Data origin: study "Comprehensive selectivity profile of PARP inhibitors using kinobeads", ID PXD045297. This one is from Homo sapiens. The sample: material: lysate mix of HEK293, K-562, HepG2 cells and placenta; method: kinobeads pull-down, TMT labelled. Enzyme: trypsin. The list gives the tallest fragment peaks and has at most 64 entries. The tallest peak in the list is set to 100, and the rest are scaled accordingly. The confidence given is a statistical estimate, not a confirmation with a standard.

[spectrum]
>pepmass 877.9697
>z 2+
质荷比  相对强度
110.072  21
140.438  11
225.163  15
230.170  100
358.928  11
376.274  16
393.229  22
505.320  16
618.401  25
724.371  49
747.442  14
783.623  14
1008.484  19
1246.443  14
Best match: (+229.16)-YTTEFHELEK(+229.16) (confidence 0.99)
Modifications: a TMT 6/10/11-plex tag on the N-terminus and a TMT 6/10/11-plex tag on K10; Chemical formula: C75[13C]8H125N15[15N]2O24; Calculated mass: 1753.9292 Da; Mass error: -2.5 ppm; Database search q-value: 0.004; Protein match: Wee1-like protein kinase (WEE1, P30291); Protein positions: 295-304; Observed mass: 1753.925 Da; Stretches of unproven order: T2-E4, F5-H6
Peak labels:
m/z 230.170: tag ion
m/z 724.371: b4
m/z 618.401: y3
m/z 393.229: b1
m/z 110.072: immonium H
m/z 1008.484: b6
m/z 376.274: y1
m/z 505.320: y2
m/z 747.442: y4